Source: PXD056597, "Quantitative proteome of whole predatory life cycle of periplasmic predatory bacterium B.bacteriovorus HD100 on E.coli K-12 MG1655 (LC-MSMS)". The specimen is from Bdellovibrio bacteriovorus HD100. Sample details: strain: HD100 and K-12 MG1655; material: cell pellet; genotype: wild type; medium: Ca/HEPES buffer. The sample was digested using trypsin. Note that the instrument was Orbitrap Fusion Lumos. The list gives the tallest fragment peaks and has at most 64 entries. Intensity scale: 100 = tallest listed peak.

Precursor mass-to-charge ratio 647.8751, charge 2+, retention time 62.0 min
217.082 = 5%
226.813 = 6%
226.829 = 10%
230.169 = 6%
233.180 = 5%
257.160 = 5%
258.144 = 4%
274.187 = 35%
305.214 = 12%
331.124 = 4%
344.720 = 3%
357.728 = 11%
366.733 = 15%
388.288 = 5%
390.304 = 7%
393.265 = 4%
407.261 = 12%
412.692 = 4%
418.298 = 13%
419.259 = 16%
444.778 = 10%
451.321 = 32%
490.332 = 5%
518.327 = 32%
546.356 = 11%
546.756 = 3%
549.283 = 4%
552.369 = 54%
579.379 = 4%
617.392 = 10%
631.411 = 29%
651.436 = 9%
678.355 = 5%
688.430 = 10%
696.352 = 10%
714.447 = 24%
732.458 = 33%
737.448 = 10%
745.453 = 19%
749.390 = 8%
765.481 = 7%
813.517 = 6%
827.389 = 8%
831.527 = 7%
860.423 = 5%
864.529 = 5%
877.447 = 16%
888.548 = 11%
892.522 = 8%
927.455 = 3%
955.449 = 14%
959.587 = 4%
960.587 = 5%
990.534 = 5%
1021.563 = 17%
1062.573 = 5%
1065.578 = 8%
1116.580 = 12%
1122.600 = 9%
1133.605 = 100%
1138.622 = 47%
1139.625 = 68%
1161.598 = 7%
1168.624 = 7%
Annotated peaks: 274.19: y2 +VR | 678.36: y6 | 749.39: y7 +A | 877.45: y8 +Q | 418.30: b1 +(tmtpro)-L | 546.36: b2 +Q | 617.39: b3 +A | 688.43: b4 +A | 745.45: b5 +G | 892.52: b6 +F | 1021.56: b7 +E | 257.16: y2-NH3 | 860.42: y8-NH3 | 390.30: a1 | 864.53: a6 | 305.21: tag ion
Proposed sequence: (tmtpro)-LQAAGFEVR (99%)
Modified residues: a TMTpro tag on the N-terminus
Elemental formula: C52[13C]7H96N14[15N]2O16
Theoretical neutral mass: 1293.7366 Da
Matched intensity: 21%
Cleavages seen: 7 of 8
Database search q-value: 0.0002
Neutral mass: 1293.736 Da
Likely interfering peptide: (tmtpro)-NVLTVGASENVTK(tmtpro) (3+), giving 451.32: y1 | 518.33: b2 | 552.37: y2 | 631.41: b3 | 651.44: y3 | 732.46: b4 | 765.48: y4 | 831.53: b5 | 888.55: b6 | 959.59: b7